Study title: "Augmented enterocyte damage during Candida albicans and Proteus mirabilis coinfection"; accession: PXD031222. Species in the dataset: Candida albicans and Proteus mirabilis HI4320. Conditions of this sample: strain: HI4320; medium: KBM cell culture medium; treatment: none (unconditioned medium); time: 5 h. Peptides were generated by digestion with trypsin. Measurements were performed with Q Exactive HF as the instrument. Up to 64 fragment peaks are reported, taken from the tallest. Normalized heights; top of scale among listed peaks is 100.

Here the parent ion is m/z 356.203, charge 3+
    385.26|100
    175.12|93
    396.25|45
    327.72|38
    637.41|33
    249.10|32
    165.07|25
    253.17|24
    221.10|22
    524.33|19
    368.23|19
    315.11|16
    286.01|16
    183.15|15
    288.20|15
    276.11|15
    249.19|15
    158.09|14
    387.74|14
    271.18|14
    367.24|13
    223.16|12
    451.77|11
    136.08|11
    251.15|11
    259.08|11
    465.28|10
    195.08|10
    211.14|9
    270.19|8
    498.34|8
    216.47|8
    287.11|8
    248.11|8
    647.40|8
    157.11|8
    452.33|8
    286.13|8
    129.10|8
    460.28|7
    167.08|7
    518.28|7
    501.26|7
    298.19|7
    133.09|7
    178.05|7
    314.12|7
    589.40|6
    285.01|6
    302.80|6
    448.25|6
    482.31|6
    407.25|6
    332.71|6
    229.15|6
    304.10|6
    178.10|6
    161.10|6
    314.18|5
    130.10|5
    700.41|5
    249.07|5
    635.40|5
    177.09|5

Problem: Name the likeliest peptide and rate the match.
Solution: M[Oxidation]QHLRPIR (confidence 99%)

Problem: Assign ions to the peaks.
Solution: 157.11 = y1-H2O, 158.09 = y1-NH3, 175.12 = y1, 183.15 = int PI-CO, 211.14 = int PI, 223.16 = int HL-CO, 251.15 = int HL, 270.19 = y2-H2O, 271.18 = y4++, 288.20 = y2, 327.72 = y5++, 367.24 = y3-H2O, 368.23 = y3-NH3, 385.26 = y3, 387.74 = y6-NH3++, 396.25 = y6++, 451.77 = y7-NH3++, 460.28 = y7++, 524.33 = y4-NH3, 637.41 = y5-NH3

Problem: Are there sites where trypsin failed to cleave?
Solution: No, none.

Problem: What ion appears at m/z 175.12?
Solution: What appears at m/z 175.12 is y1, namely the last residue (R), charge 1+.

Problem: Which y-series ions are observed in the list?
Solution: y1, y2, y3, y4, y5, y6 and y7.